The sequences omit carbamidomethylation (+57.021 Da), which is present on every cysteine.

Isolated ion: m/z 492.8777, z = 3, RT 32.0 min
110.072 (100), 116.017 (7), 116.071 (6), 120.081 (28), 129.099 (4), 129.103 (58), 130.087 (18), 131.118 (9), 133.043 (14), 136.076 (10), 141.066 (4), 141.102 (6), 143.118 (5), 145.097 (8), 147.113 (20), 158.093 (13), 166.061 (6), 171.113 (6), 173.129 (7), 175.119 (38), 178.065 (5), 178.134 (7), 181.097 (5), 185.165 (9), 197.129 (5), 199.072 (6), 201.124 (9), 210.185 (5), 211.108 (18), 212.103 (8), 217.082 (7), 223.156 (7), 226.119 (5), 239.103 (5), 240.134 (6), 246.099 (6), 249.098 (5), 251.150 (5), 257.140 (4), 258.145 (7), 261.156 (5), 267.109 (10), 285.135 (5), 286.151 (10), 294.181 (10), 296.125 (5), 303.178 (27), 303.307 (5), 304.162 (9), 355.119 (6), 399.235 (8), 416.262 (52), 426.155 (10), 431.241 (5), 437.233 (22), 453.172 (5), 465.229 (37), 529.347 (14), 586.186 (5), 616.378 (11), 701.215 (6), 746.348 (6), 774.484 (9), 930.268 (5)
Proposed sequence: GCHACDCSILGAR [99%]
Chemical formula: C56H93N21O20S3
Precursor mass error: +3.0 ppm
Cleavages seen: 9 of 12
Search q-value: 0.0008
Source protein: Laminin subunit beta-3 (Lamb3, Q61087)
Position in protein: 424-436
Annotation:
m/z 175.12: y1
m/z 303.18: y3
m/z 416.26: y4
m/z 529.35: y5
m/z 616.38: y6
m/z 355.12: b3
m/z 178.07: b3^2
m/z 426.16: b4
m/z 586.19: b5
m/z 701.22: b6
m/z 158.09: y1-NH3
m/z 286.15: y3-NH3
m/z 399.24: y4-NH3
m/z 930.27: b8-H2O
m/z 110.07: imm. H
m/z 133.04: imm. C(cam)

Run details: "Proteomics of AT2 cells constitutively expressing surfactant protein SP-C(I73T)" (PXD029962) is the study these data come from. This sample is of Mus musculus origin. Experimental condition: strain: C57BL/6J; material: isolated lung alveolar type 2 cells; genotype: Sftpc I73T knock-in with Emc3 deletion in AT2 cells (I73T/CreERT;Emc3 flox/flox). Digestion of the proteins employed trypsin. Which instrument and fragmentation? Q Exactive HF and HCD.